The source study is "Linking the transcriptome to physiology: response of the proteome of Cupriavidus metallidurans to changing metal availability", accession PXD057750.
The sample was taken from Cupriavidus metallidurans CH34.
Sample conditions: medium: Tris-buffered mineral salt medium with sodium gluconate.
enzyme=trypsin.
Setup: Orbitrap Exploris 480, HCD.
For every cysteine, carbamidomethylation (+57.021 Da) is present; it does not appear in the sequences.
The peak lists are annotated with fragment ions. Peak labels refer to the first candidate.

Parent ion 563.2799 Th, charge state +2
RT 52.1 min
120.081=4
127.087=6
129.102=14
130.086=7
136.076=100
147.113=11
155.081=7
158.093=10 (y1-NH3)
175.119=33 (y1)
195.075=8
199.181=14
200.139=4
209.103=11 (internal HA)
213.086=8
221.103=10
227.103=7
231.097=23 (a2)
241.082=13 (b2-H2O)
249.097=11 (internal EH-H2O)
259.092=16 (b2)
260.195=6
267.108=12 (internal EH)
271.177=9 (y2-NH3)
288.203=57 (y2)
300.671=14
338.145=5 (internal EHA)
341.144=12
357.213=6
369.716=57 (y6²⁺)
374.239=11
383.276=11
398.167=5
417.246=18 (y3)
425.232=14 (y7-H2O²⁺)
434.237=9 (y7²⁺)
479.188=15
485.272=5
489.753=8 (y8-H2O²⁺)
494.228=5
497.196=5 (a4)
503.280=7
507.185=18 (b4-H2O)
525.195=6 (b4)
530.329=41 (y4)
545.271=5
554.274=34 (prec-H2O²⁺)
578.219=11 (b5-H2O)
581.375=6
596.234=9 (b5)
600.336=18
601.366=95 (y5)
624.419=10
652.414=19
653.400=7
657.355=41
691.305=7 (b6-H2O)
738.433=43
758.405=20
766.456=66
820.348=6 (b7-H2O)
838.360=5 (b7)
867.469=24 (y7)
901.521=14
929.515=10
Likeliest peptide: EEEHALELR
Estimated confidence: 0.99
PTMs: none
Elemental formula: C47H76N14O18
Monoisotopic mass: 1124.5462 Da
Error: -0.8 ppm
Share of listed intensity explained: 50%
Bonds covered: 7 of 8
Source protein: RNA polymerase-binding transcription factor DksA (dksA, Q1LS64)
Residues: 157-165
Specificity: one end was not made by the enzyme